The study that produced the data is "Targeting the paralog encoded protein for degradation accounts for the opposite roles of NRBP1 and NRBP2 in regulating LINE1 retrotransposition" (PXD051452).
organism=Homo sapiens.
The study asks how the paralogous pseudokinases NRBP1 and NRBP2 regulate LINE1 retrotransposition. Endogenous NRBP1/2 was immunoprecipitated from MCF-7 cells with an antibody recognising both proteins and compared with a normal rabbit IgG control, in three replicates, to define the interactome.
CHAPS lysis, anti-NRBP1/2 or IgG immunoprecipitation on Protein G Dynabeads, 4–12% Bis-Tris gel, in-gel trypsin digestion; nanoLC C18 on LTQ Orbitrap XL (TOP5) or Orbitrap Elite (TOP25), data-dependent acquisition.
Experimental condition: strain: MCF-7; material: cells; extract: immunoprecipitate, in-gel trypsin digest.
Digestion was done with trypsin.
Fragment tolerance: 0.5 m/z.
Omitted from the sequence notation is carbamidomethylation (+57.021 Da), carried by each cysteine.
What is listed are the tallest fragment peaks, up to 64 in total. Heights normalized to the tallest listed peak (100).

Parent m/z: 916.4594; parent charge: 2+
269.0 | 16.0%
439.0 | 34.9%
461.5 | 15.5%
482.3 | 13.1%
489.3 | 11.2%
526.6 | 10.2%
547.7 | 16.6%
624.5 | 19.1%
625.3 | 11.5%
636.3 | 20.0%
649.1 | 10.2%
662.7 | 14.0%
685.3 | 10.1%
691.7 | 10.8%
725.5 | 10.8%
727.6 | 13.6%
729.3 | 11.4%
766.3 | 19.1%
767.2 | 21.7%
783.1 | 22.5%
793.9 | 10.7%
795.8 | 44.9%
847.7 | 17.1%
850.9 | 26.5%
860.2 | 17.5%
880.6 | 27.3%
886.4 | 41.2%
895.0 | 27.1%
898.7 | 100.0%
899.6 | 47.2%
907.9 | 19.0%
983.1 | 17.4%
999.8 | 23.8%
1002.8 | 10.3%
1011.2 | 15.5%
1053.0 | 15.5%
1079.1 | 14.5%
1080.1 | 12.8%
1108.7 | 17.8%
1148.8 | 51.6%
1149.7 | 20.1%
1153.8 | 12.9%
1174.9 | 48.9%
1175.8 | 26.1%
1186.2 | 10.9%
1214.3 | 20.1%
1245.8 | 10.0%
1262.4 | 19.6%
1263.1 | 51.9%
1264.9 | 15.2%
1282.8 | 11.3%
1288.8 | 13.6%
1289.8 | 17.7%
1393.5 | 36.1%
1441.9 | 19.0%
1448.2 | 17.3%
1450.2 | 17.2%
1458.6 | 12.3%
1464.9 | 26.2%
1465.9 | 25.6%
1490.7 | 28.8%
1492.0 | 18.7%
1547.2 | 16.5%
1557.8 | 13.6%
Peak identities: {"269.0": "b2", "439.0": "b4", "489.3": "y4", "526.6": "y9^2", "636.3": "y5", "1148.8": "y10", "1149.7": "y10 13C", "1262.4": "y11", "1393.5": "y12", "1458.6": "b13", "1464.9": "y13", "1465.9": "y13 13C"}
Proposed peptides:
1) [+26.0157]-NQVAMNPTNTVFDAKR, probability 0.50